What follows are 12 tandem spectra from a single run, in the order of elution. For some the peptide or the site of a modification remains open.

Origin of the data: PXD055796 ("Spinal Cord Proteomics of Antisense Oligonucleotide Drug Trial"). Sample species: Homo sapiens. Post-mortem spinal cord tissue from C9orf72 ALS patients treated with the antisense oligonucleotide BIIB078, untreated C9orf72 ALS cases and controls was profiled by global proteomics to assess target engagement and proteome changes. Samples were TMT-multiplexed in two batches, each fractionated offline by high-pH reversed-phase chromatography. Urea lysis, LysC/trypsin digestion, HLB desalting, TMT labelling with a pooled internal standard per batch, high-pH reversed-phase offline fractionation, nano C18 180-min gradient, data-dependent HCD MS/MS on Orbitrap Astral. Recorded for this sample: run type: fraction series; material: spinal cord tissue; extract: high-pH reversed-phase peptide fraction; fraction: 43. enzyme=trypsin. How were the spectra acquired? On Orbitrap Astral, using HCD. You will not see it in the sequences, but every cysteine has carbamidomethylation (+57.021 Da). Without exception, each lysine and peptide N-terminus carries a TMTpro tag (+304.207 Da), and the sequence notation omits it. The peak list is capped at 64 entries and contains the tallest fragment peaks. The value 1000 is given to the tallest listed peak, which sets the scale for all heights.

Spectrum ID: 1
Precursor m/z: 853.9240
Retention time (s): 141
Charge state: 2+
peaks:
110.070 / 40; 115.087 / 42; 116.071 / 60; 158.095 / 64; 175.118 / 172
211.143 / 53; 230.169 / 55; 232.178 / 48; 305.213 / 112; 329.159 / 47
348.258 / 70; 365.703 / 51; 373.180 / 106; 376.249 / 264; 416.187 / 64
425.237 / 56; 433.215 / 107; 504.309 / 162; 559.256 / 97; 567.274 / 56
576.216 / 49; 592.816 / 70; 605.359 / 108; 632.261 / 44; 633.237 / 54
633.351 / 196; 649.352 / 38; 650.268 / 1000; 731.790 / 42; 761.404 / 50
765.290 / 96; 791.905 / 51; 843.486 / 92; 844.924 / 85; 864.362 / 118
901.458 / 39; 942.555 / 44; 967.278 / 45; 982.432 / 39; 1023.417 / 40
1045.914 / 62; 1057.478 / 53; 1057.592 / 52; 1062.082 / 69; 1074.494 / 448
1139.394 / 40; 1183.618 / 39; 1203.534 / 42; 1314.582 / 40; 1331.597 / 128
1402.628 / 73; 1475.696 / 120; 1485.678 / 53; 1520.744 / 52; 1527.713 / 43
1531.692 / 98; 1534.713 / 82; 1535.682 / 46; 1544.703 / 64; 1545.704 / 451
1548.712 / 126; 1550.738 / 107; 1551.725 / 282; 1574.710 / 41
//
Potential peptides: {"AQEPLVDGCSGGGR": 0.99}
Precursor mass error: -2.6 ppm
Intensity explained: 59%
Species: Homo sapiens
Marked peaks: 158.095 [y1-NH3+], 175.118 [y1+], 211.143 [int(PL)], 305.213 [whole tag], 329.159 [y4-NH3+], 348.258 [a1+], 376.249 [b1+], 416.187 [y5-NH3+], 425.237 [int(PLVD)], 433.215 [y5+], 504.309 [b2+], 576.216 [y6-NH3+], 605.359 [a3+], 632.261 [y7-H2O+], 633.237 [y7-NH3+], 633.351 [b3+], 650.268 [y7+], 765.290 [y8+], 843.486 [b5+], 844.924 [precursor-H2O++], 864.362 [y9+], 942.555 [b6+], 1057.478 [y11-NH3+], 1057.592 [b7+], 1074.494 [y11+], 1203.534 [y12+], 1314.582 [y13-NH3+], 1331.597 [y13+], 1475.696 [b12+]

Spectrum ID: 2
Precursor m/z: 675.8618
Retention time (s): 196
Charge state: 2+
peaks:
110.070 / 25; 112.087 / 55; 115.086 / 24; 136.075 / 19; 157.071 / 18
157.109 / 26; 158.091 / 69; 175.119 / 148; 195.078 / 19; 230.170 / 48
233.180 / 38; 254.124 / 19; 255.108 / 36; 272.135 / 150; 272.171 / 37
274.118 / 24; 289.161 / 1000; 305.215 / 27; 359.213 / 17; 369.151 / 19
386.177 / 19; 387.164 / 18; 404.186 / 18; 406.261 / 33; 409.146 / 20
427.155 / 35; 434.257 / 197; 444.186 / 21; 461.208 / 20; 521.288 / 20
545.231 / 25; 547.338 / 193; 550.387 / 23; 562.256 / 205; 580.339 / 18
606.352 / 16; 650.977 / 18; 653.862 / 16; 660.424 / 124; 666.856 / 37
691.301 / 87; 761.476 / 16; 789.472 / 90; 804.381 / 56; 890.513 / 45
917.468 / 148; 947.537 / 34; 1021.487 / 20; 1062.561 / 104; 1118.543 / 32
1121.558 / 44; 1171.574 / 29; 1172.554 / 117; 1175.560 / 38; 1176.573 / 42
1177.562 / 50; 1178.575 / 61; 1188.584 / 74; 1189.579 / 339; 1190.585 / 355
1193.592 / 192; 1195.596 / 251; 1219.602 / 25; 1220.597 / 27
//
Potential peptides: {"ELLETGDNR": 0.99}
Precursor mass error: -1.6 ppm
Intensity explained: 57%
Species: Homo sapiens
Marked peaks: 112.087 [imm. R-NH3], 157.109 [y1-H2O+], 158.091 [y1-NH3+], 175.119 [y1+], 272.135 [y2-NH3+], 289.161 [y2+], 305.215 [whole tag], 386.177 [y3-H2O+], 387.164 [y3-NH3+], 404.186 [y3+], 406.261 [a1+], 434.257 [b1+], 444.186 [y4-NH3+], 461.208 [y4+], 545.231 [y5-NH3+], 547.338 [b2+], 562.256 [y5+], 660.424 [b3+], 666.856 [precursor-H2O++], 691.301 [y6+], 761.476 [a4+], 789.472 [b4+], 804.381 [y7+], 890.513 [b5+], 917.468 [y8+], 947.537 [b6+], 1062.561 [b7+]

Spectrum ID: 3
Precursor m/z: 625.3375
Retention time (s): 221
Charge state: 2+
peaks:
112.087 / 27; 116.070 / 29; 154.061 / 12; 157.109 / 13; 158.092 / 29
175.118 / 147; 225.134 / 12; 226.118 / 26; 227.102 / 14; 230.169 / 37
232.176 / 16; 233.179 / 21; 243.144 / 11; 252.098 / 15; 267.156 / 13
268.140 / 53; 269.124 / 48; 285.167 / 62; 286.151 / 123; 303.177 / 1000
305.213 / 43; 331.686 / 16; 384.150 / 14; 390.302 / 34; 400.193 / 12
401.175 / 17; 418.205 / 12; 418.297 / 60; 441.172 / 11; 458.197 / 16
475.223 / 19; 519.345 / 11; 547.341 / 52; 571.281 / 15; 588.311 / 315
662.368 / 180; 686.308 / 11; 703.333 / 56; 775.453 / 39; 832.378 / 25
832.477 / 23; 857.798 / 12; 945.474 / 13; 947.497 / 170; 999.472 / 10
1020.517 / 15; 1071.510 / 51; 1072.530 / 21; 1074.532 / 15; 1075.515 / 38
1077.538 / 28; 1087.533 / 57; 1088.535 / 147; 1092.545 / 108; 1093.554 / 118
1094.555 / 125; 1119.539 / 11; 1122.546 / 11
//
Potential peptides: {"LEDLGDQR": 0.99}
Precursor mass error: -2.4 ppm
Intensity explained: 69%
Species: Homo sapiens
Marked peaks: 112.087 [imm. R-NH3], 157.109 [y1-H2O+], 158.092 [y1-NH3+], 175.118 [y1+], 285.167 [y2-H2O+], 286.151 [y2-NH3+], 303.177 [y2+], 305.213 [whole tag], 390.302 [a1+], 400.193 [y3-H2O+], 401.175 [y3-NH3+], 418.205 [y3+], 418.297 [b1+], 458.197 [y4-NH3+], 475.223 [y4+], 519.345 [a2+], 547.341 [b2+], 571.281 [y5-NH3+], 588.311 [y5+], 662.368 [b3+], 686.308 [y6-NH3+], 703.333 [y6+], 775.453 [b4+], 832.378 [y7+], 832.477 [b5+], 947.497 [b6+]

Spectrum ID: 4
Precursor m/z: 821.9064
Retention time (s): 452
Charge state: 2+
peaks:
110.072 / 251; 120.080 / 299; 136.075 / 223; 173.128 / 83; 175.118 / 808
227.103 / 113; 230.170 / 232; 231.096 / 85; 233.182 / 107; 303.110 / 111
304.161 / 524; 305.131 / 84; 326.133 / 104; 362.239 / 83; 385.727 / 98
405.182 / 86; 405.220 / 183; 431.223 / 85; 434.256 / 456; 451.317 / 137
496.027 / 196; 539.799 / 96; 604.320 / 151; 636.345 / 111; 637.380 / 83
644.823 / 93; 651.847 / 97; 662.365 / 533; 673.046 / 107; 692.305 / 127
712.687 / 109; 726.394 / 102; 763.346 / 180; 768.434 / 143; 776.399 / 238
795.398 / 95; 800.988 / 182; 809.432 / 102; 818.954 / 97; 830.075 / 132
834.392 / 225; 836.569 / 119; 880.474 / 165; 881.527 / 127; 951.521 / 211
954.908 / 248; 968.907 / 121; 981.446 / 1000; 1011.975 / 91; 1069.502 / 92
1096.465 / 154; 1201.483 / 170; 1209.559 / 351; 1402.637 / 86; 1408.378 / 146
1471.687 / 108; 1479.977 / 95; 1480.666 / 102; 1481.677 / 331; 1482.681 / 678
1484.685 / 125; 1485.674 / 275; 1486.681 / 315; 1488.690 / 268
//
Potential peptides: {"ELDFAACVEER": 0.99}
Precursor mass error: -0.6 ppm
Intensity explained: 41%
Species: Homo sapiens
Marked peaks: 120.080 [imm. F], 175.118 [y1+], 303.110 [int(AAC)], 304.161 [y2+], 434.256 [b1+], 662.365 [b3+], 692.305 [y5+], 763.346 [y6+], 809.432 [b4+], 834.392 [y7+], 880.474 [b5+], 951.521 [b6+], 981.446 [y8+], 1096.465 [y9+], 1209.559 [y10+]

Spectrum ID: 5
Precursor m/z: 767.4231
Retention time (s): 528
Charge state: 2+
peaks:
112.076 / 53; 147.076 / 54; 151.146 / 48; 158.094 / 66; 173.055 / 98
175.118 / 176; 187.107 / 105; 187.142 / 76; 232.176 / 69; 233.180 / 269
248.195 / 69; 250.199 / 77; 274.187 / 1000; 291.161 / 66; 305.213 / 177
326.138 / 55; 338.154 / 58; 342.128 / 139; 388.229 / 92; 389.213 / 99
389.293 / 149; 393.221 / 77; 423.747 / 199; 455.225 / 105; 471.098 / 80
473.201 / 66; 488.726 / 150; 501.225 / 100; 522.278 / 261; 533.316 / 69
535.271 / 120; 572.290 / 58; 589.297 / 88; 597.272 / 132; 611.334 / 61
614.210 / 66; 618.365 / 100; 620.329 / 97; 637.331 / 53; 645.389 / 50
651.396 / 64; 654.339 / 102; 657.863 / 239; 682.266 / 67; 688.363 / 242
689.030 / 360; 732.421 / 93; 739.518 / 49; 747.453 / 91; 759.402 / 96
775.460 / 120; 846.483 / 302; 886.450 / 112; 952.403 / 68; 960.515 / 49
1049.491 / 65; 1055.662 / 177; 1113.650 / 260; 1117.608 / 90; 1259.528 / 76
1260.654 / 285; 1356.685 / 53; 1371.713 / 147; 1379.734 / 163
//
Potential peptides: {"EELVAAVEDVR": 0.60}
Marked peaks: 158.094 [y1-NH3+], 175.118 [y1+], 274.187 [y2+], 305.213 [whole tag], 389.213 [y3+], 501.225 [y4-NH3+], 688.363 [y6+], 747.453 [a4+], 759.402 [y7+], 775.460 [b4+], 846.483 [b5+], 1260.654 [b9+]

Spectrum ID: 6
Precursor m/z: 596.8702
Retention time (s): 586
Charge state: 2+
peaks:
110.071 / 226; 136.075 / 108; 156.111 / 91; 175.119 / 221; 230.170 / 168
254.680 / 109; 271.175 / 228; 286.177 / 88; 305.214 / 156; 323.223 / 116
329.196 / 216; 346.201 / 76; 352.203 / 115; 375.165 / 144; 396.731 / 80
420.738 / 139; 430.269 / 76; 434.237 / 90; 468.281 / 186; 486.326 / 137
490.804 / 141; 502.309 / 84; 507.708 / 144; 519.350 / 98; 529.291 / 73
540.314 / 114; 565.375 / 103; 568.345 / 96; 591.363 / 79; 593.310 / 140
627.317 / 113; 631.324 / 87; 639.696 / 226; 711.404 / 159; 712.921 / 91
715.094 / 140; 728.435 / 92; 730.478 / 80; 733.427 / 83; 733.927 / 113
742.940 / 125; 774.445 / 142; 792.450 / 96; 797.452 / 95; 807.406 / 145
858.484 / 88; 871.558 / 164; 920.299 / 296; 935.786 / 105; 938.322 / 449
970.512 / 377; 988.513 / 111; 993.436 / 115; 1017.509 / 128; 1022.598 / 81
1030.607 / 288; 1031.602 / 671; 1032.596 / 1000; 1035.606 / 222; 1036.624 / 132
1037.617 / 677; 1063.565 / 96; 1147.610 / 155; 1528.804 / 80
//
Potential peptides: {"ITWSIIR": 0.50}
Marked peaks: 175.119 [y1+], 271.175 [y2-NH3+], 305.214 [whole tag], 519.350 [b2+], 774.445 [b4-H2O+], 792.450 [b4+]

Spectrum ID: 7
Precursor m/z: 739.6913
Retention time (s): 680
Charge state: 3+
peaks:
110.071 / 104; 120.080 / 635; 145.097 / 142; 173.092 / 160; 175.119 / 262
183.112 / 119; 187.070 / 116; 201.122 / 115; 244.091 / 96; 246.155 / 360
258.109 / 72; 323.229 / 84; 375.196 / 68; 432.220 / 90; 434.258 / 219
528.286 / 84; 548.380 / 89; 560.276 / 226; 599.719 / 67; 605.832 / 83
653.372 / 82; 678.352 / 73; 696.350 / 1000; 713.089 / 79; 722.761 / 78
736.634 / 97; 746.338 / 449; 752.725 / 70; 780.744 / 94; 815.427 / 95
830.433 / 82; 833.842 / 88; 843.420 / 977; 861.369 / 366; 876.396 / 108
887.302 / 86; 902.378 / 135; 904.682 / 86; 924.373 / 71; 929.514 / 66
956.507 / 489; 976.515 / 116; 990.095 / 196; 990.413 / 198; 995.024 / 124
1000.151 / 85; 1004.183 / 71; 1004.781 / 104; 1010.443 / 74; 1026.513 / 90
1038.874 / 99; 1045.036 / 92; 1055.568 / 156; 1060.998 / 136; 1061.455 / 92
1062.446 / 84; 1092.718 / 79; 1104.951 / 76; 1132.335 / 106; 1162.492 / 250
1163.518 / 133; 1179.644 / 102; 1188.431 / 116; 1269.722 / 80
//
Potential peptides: {"EFDFLVTAEDGEGAGEAR": 0.99}
Precursor mass error: -1.7 ppm
Intensity explained: 64%
Species: Homo sapiens
Marked peaks: 120.080 [imm. F], 145.097 [int(TA-CO)], 173.092 [int(TA)], 175.119 [y1+], 183.112 [int(VT-H2O)], 187.070 [int(GE)], 201.122 [int(VT)], 244.091 [int(GEG)], 246.155 [y2+], 258.109 [int(EGA)], 375.196 [y3+], 432.220 [y4+], 434.258 [b1+], 560.276 [y6+], 696.350 [b3+], 746.338 [y8+], 815.427 [a4+], 843.420 [b4+], 861.369 [y9+], 956.507 [b5+], 990.413 [y10+], 1055.568 [b6+], 1061.455 [y11+], 1162.492 [y12+]

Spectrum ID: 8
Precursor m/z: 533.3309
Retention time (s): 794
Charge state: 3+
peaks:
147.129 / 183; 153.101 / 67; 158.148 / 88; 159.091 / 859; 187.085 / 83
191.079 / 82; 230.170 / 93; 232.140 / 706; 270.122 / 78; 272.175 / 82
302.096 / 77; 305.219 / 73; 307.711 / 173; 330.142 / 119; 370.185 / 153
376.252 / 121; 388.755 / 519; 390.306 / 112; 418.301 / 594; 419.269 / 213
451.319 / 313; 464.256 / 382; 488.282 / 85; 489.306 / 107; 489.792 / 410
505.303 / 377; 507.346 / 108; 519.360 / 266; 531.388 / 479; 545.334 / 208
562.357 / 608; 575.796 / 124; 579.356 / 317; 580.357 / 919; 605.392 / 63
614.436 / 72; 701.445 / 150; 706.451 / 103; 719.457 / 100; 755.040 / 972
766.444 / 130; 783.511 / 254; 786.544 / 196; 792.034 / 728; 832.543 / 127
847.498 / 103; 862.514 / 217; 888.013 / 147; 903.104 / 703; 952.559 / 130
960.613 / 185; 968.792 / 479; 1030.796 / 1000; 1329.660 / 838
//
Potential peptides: {"LLTSLWEK": 0.90}
Precursor mass error: -1.7 ppm
Intensity explained: 29%
Species: Homo sapiens
Marked peaks: 159.091 [imm. W], 390.306 [a1+], 418.301 [b1+], 451.319 [y1+], 531.388 [b2+], 562.357 [y2-H2O+], 580.357 [y2+], 701.445 [b4-H2O+], 719.457 [b4+], 766.444 [y3+], 832.543 [b5+], 862.514 [y4-NH3+]

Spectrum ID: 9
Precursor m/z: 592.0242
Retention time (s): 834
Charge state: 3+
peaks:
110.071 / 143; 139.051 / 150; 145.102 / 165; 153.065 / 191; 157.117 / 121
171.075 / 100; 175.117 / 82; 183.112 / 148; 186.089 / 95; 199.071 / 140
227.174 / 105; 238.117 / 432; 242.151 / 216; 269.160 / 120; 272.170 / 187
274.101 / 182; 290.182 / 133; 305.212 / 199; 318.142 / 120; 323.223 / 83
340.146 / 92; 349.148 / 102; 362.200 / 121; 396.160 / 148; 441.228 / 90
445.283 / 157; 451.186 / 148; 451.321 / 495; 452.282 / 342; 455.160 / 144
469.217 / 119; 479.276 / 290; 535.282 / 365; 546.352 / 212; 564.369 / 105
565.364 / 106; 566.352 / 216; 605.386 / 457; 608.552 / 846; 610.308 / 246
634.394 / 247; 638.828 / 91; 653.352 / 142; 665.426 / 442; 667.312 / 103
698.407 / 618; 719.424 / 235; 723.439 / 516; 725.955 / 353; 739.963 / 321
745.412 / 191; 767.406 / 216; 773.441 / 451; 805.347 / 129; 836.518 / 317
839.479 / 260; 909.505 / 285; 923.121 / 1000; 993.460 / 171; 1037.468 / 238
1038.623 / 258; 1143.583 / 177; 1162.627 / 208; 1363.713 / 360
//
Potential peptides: {"FLSAIVSSVDK": 0.95}
Precursor mass error: -1.4 ppm
Intensity explained: 19%
Species: Homo sapiens
Marked peaks: 451.321 [y1+], 452.282 [b1+], 565.364 [b2+], 566.352 [y2+], 634.394 [b3-H2O+], 665.426 [y3+], 723.439 [b4+], 836.518 [b5+], 839.479 [y5+]

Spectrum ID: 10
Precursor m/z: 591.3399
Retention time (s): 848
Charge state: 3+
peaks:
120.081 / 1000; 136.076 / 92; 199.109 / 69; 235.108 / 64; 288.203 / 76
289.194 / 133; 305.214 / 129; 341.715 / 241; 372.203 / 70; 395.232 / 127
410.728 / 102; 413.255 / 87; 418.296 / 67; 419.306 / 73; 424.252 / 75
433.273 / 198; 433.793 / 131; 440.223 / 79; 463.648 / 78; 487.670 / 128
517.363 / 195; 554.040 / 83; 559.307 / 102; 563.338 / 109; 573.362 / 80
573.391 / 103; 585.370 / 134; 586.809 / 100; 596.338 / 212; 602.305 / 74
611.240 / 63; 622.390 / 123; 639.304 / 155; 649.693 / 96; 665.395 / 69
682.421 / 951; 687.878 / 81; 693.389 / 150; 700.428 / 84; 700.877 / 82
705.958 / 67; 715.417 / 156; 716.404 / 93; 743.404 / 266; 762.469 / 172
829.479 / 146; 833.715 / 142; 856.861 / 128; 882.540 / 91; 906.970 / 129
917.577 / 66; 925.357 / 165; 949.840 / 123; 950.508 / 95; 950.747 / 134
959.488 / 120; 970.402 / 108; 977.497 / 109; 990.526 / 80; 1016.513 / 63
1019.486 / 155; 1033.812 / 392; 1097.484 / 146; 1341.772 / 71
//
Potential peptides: {"AGYFFSIPPSIIR": 0.99}
Precursor mass error: -0.8 ppm
Intensity explained: 40%
Species: Homo sapiens
Marked peaks: 120.081 [imm. F], 136.076 [imm. Y], 288.203 [y2+], 305.214 [whole tag], 341.715 [y6++], 433.273 [b2+], 585.370 [y5+], 596.338 [b3+], 665.395 [y6-NH3+], 682.421 [y6+], 743.404 [b4+], 882.540 [y8+], 959.488 [b6-H2O+], 977.497 [b6+]

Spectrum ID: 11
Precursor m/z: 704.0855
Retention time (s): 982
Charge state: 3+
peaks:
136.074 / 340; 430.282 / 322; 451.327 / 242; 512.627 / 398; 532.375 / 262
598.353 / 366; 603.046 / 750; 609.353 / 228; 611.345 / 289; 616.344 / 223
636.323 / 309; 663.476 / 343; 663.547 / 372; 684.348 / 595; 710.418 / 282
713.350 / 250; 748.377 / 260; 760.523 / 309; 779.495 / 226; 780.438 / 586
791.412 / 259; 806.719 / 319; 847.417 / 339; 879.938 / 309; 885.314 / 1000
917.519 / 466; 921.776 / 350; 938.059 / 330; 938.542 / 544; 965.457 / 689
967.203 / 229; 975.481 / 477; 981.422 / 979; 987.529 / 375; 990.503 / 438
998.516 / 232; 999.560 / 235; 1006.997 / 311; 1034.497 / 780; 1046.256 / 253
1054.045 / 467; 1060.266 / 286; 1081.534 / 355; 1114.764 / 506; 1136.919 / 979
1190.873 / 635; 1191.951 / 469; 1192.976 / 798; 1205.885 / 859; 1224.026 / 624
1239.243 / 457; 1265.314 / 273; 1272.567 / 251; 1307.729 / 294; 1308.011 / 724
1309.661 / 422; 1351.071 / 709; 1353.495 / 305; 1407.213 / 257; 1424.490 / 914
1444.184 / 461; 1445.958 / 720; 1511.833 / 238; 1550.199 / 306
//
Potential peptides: {"DTYYQLVLFLVK": 0.90}
Precursor mass error: -1.2 ppm
Intensity explained: 8%
Species: Homo sapiens
Marked peaks: 136.074 [imm. Y], 451.327 [y1+], 663.476 [y3+], 684.348 [b3+], 847.417 [b4+], 975.481 [b5+]

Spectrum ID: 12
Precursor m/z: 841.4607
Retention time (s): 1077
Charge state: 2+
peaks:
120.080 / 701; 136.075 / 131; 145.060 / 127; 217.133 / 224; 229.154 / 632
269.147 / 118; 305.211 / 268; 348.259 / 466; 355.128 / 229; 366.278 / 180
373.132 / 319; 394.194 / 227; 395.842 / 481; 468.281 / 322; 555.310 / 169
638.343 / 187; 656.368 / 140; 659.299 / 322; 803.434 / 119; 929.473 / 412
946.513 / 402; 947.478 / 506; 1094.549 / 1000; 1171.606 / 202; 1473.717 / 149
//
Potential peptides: {"YSTFSGFLVFPL": 0.90}
Precursor mass error: -1.2 ppm
Intensity explained: 55%
Marked peaks: 120.080 [imm. F], 136.075 [imm. Y], 145.060 [int(SG)], 229.154 [y2+], 468.281 [b1+], 555.310 [b2+], 638.343 [b3-H2O+], 656.368 [b3+], 803.434 [b4+], 929.473 [b6-H2O+], 947.478 [b6+], 1094.549 [b7+]